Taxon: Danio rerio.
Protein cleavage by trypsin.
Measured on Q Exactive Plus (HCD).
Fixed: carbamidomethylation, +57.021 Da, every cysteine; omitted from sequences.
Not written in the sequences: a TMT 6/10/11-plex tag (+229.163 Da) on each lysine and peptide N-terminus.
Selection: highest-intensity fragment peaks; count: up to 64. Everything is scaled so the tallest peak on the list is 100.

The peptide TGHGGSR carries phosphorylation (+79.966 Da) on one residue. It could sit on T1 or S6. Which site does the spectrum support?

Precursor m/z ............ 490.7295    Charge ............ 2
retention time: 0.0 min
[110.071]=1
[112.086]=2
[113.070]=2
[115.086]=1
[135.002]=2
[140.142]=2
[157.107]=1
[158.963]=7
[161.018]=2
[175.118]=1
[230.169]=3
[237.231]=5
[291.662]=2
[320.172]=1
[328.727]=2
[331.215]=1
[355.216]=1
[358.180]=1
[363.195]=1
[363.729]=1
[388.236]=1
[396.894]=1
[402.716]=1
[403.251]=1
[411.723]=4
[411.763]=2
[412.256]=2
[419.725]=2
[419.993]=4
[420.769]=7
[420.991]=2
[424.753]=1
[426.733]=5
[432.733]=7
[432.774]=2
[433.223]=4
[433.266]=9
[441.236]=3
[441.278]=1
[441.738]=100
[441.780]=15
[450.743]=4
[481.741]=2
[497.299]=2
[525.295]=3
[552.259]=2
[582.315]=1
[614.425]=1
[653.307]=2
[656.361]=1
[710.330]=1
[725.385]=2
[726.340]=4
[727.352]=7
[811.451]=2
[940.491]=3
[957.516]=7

S6 is the site: TGHGGS[+79.9663]R. There is a fit between b_4++ at 291.662, b_1 at 331.215 and b_3 at 525.295 and S6, and none between b_4++ at 291.662, b_1 at 331.215 and b_3 at 525.295 and T1.

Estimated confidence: confident, 99%
Marked peaks: y_1 +R 175.12; b_1 +T 331.22; b_2 +G 388.24; b_3 +H 525.30; b_4 +G 582.32; b_4++ 291.66; b_5++ +G 320.17; y_1-H2O 157.11; y_4-H3PO4 358.18; y_6-H3PO4 552.26; a_3 497.30; p-H3PO4++ 441.74; immonium H 110.07; immonium R-NH3 112.09; tag ion 230.17